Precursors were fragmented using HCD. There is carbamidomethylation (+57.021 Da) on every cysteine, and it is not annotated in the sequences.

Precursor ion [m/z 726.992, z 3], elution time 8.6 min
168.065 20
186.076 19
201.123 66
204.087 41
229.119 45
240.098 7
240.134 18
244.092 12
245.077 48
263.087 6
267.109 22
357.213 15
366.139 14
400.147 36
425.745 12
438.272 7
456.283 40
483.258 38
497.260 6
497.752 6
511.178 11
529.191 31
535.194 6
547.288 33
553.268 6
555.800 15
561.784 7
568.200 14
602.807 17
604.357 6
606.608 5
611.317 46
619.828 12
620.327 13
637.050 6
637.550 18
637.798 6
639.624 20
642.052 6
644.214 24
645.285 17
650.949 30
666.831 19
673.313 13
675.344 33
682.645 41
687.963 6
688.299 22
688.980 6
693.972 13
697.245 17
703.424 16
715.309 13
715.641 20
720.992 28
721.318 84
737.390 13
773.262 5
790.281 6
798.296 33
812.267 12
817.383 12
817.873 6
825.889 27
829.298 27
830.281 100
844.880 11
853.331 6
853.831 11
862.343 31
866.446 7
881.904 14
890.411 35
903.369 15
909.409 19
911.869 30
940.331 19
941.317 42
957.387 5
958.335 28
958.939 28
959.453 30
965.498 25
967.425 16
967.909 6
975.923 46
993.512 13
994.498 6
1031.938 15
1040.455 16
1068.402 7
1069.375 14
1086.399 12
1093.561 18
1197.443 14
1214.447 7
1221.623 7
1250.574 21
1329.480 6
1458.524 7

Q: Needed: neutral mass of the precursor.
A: Mass (neutral) 2177.954 Da, computed as (m/z − 1.00728) × 3.

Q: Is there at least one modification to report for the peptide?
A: Yes. Mods: deamidation on Q17.

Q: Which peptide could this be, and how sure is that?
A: VEKVKHEDQQQGEDEHQ(+0.98)D [almost certain]

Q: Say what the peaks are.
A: 201.123 is a2, 229.119 is b2, 244.092 is internal-DQ, 245.077 is y2-H2O, 263.087 is y2, 267.109 is internal-HE, 357.213 is b3, 400.147 is y3, 425.745 is b7(2+), 438.272 is b4-H2O, 456.283 is b4, 483.258 is b8(2+), 511.178 is y4-H2O, 529.191 is y4, 535.194 is y9-NH3(2+), 547.288 is b9(2+), 602.807 is b10-NH3(2+), 611.317 is b10(2+), 644.214 is y5, 650.949 is y16(3+), 666.831 is b11-NH3(2+), 675.344 is b11(2+), 703.424 is b6-H2O, 720.992 is precursor-H2O(3+), 721.318 is precursor-NH3(3+), 773.262 is y6, 798.296 is y13(2+), 812.267 is y7-H2O, 817.383 is b14-NH3(2+), 825.889 is b14(2+), 830.281 is y7, 853.331 is y14-H2O(2+), 853.831 is y14-NH3(2+), 862.343 is y14(2+), 881.904 is b15-NH3(2+), 890.411 is b15(2+), 903.369 is y15-NH3(2+), 911.869 is y15(2+), 940.331 is y8-H2O, 941.317 is y8-NH3, 958.335 is y8, 958.939 is b16(2+), 965.498 is b8, 967.425 is y16-NH3(2+), 975.923 is y16(2+), 1031.938 is y17-NH3(2+), 1040.455 is y17(2+), 1068.402 is y9-H2O, 1069.375 is y9-NH3, 1086.399 is y9, 1093.561 is b9, 1197.443 is y10-NH3, 1214.447 is y10, 1221.623 is b10, 1329.480 is y11, 1458.524 is y12